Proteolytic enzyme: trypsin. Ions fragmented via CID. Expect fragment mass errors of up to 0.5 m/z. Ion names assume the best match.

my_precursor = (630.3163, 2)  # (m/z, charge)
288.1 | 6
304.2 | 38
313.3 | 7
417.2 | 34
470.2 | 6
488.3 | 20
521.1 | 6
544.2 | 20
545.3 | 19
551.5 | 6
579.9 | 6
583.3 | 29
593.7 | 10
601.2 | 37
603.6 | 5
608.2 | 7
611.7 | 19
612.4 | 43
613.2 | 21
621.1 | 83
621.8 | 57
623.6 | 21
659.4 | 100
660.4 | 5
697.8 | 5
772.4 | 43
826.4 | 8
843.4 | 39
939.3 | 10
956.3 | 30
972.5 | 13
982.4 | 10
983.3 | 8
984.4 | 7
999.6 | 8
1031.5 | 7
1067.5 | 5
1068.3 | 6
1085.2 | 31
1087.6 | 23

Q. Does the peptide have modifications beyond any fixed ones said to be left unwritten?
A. No.

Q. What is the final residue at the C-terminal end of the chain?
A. The residue is arginine (R).

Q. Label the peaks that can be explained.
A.
m/z 304.2: y2
m/z 545.3: y4
m/z 659.4: y5
m/z 772.4: y6
m/z 843.4: y7
m/z 972.5: y8
m/z 1087.6: y9
m/z 544.2: y9^2
m/z 579.9: y10^2
m/z 288.1: b3
m/z 488.3: b5
m/z 601.2: b6
m/z 470.2: b5-18
m/z 583.3: b6-18
m/z 826.4: b8-17
m/z 1067.5: b10-18
m/z 417.2: b4 or y3
m/z 621.1: precursor-18^2
m/z 660.4: y5 M+1

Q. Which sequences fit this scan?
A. TADEALNQIER (prob. 99%)

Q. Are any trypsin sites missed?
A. No.

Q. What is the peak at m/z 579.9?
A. The annotation at m/z 579.9 is y10^2, which stands for the last 10 residues (ADEALNQIER), charge 2+.

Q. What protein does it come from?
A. PD-(D/E)XK nuclease superfamily protein (SAMN02745229_02195, A0A1M5ZEB1, Butyrivibrio fibrisolvens), residues 504 to 514.

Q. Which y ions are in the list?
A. y2, y4, y5, y6, y7, y8, y9 and y10.